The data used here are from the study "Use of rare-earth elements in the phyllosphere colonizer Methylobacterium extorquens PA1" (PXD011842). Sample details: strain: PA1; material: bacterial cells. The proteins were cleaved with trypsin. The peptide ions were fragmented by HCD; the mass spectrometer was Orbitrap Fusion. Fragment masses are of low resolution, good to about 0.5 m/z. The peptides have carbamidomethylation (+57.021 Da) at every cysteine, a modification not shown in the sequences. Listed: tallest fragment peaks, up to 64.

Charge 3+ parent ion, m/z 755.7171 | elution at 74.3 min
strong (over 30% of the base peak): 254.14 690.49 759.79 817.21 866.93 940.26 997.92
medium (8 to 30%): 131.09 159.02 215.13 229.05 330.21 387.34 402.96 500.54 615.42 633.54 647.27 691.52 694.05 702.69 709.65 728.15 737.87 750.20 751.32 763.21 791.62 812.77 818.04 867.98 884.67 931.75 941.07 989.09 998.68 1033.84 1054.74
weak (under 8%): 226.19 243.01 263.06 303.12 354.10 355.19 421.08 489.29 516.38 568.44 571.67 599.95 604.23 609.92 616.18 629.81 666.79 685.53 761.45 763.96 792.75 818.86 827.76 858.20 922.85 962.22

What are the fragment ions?
a_2+ at 131.09, b_2+ at 159.02, b_3-H2O+ at 254.14, b_4+ at 387.34, b_5-H2O+ at 516.38, y_5+ or b_6+ at 633.54, y_6+ at 690.49, y_6+ M+1 at 691.52, y_12++ at 702.69, b_13++ at 737.87, prec-H2O+++ at 750.20, y_13++ at 759.79, y_7+ at 791.62, y_14++ or b_15++ at 817.21, y_15++ at 866.93, y_16++ at 940.26, y_17++ at 997.92, y_9+ at 1033.84

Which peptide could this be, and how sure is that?
GTLDFVDNRVDNQTGTMLLR
Reliability: high, 99%

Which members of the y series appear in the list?
y6, y7, y9, y12, y13, y15, y16 and y17.

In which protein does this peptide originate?
RND efflux transporter, MFP subunit (TK0001_0802, A0A1P8QN76), residues 255 to 274; number of other genes with the same peptide: 2.

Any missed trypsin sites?
1 missed: after R9.